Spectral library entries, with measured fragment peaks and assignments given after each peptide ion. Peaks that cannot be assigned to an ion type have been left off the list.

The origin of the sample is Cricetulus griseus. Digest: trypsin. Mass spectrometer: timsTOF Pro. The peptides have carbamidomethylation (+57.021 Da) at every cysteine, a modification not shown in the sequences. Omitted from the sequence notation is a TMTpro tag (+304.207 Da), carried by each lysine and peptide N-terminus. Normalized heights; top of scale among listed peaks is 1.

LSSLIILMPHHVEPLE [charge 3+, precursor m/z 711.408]
110.073  0.38 [Imm-H]
418.298  0.11 [b1]
505.326  0.14 [b2]
574.348  0.13 [b3-H2O]
592.359  0.53 [b3]
600.287  0.18 [int PHHVE]
705.441  0.95 [b4]
818.527  1.00 [b5]
931.610  0.30 [b6]
957.481  0.21 [y8]
1044.693  0.16 [b7]
Conf.: firm

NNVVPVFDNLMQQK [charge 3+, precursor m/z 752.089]
120.082  0.24 [Imm-F]
169.135  0.46 [int VP-CO]
197.130  0.11 [int VP]
377.146  0.04 [int FDN]
419.260  0.03 [b1]
451.319  0.15 [y1]
459.224  0.11 [int PVFD]
505.305  0.03 [a2]
533.300  0.26 [b2]
562.350  0.06 [y2-NH3]
573.265  0.10 [int PVFDN]
579.377  0.19 [y2]
604.372  0.12 [a3]
632.367  0.47 [b3]
686.349  0.05 [int PVFDNL]
689.423  0.04 [y3-H2O]
690.409  0.13 [y3-NH3]
703.438  0.08 [a4]
707.435  0.23 [y3]
714.409  0.03 [b4-NH3]
731.435  1.00 [b4]
821.451  0.05 [y4-NH3]
828.491  0.03 [b5]
838.478  0.21 [y4]
927.559  0.14 [b6]
1416.785  0.08 [b10]
Conf.: firm